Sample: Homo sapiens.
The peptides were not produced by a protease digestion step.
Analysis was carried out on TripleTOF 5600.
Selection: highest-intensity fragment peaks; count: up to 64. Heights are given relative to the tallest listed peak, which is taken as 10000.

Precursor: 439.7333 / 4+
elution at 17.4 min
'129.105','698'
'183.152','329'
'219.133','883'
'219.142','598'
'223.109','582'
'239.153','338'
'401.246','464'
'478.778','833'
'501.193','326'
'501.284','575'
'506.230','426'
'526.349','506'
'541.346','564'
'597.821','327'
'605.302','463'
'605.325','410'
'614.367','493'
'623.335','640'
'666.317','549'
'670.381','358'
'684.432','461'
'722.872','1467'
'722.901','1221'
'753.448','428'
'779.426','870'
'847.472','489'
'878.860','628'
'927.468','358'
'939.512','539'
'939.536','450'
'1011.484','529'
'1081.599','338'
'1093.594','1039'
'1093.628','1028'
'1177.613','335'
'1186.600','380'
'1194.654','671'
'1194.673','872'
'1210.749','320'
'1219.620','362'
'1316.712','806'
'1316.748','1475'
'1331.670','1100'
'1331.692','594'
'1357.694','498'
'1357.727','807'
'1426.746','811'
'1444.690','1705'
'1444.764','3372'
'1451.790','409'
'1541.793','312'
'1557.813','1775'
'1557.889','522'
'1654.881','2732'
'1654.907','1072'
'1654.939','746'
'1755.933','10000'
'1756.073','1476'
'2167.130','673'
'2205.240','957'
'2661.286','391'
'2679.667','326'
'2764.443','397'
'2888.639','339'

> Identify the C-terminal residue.
Leucine or isoleucine, L/I.

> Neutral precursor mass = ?
Multiplying (m/z − 1.00728) by 4 gives a neutral mass of 1754.904 Da.

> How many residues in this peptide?
Peptide length = 15 residues.

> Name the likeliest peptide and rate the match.
TPLSYTHWRAGRPTI
Chance of being right: 90%
Not ruled out: nothing close

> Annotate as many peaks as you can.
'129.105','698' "none"
'183.152','329' "none"
'219.133','883' "none"
'219.142','598' "none"
'223.109','582' "none"
'239.153','338' "none"
'401.246','464' "none"
'478.778','833' "y8++"
'501.193','326' "none"
'501.284','575' "none"
'506.230','426' "none"
'526.349','506' "none"
'541.346','564' "none"
'597.821','327' "y10++"
'605.302','463' "none"
'605.325','410' "none"
'614.367','493' "y6"
'623.335','640' "none"
'666.317','549' "none"
'670.381','358' "y11-H2O++"
'684.432','461' "none"
'722.872','1467' "y12++"
'722.901','1221' "none"
'753.448','428' "y7-NH3"
'779.426','870' "y13++"
'847.472','489' "none"
'878.860','628' "none"
'927.468','358' "none"
'939.512','539' "y8-NH3"
'939.536','450' "none"
'1011.484','529' "none"
'1081.599','338' "none"
'1093.594','1039' "y9"
'1093.628','1028' "none"
'1177.613','335' "y10-NH3"
'1186.600','380' "none"
'1194.654','671' "y10"
'1194.673','872' "none"
'1210.749','320' "none"
'1219.620','362' "none"
'1316.712','806' "none"
'1316.748','1475' "none"
'1331.670','1100' "none"
'1331.692','594' "none"
'1357.694','498' "none"
'1357.727','807' "y11"
'1426.746','811' "b12"
'1444.690','1705' "none"
'1444.764','3372' "y12"
'1451.790','409' "none"
'1541.793','312' "none"
'1557.813','1775' "y13"
'1557.889','522' "none"
'1654.881','2732' "y14"
'1654.907','1072' "none"
'1654.939','746' "none"
'1755.933','10000' "parent"
'1756.073','1476' "none"
'2167.130','673' "none"
'2205.240','957' "none"
'2661.286','391' "none"
'2679.667','326' "none"
'2764.443','397' "none"
'2888.639','339' "none"

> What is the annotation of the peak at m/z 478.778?
The peak at m/z 478.778 is y8++: the last 8 residues (WRAGRPTI), charge 2+.